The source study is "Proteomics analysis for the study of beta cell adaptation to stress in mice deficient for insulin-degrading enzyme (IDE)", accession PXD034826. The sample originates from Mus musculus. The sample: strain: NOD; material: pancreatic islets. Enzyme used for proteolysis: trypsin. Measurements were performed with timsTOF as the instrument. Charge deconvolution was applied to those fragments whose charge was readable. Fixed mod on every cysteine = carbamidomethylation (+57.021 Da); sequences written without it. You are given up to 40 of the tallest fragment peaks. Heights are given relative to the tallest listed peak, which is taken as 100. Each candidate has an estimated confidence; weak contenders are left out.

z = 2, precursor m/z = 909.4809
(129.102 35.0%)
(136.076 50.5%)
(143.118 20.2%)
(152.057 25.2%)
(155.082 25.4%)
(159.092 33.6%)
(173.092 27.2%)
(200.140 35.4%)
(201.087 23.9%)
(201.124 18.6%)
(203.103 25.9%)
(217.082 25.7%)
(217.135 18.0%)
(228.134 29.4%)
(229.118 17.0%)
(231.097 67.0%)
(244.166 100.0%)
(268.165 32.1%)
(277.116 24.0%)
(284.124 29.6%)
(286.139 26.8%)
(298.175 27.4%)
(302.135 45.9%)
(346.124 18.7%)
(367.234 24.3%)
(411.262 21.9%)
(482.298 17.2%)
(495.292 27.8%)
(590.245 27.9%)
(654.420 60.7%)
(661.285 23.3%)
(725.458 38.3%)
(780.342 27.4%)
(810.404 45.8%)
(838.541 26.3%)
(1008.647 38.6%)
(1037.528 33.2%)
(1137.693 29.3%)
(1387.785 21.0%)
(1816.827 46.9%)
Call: TEAESYEGLLAPSLIPK (99%)
Modified residues: none | Formula: C82H132N18O28 | Monoisotopic mass: 1816.9458 Da | Error: +0.8 ppm | Matched intensity: 55%
Peak labels:
- y2, 244.166
- y6, 654.420
- y7, 725.458
- y8, 838.541
- y10, 1008.647
- y11, 1137.693
- y13, 1387.785
- b2, 231.097
- b3, 302.135
- y1-H2O, 129.102
- y8-NH3++, 411.262
- b3-H2O, 284.124
- a2, 203.103
- EA-CO internal, 173.092
- EA internal, 201.087
- SL internal, 201.124
- ES internal, 217.082
- PSL internal, 298.175
- Y immonium, 136.076